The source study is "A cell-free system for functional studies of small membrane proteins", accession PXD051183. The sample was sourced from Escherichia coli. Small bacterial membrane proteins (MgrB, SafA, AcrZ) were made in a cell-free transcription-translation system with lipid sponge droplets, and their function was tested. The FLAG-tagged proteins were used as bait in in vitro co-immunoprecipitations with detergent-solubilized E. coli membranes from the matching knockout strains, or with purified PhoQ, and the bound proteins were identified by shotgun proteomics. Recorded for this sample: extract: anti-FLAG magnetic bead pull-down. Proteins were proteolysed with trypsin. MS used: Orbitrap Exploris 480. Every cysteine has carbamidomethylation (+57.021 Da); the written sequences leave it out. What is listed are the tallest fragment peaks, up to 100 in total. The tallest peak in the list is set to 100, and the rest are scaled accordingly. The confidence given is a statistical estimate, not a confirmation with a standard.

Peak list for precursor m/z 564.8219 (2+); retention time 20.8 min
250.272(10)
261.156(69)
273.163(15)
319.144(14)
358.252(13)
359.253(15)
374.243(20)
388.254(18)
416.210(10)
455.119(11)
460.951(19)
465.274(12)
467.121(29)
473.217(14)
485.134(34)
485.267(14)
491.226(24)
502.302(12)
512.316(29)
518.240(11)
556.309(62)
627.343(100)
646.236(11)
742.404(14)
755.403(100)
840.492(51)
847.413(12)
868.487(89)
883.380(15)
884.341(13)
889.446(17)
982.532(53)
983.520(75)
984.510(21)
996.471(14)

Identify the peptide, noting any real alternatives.
RELLDQLNK
Match confidence: almost certain

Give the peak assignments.
261.156 y2
374.243 y3
502.302 y4
512.316 b4
627.343 b5
755.403 b6
868.487 b7
982.532 b8
485.267 y4-NH3
840.492 a7
556.309 p-NH3++

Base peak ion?
The signal at m/z 755.403 corresponds to b6, namely the first 6 residues (RELLDQ), charge 1+.

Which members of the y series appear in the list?
y2, y3 and y4.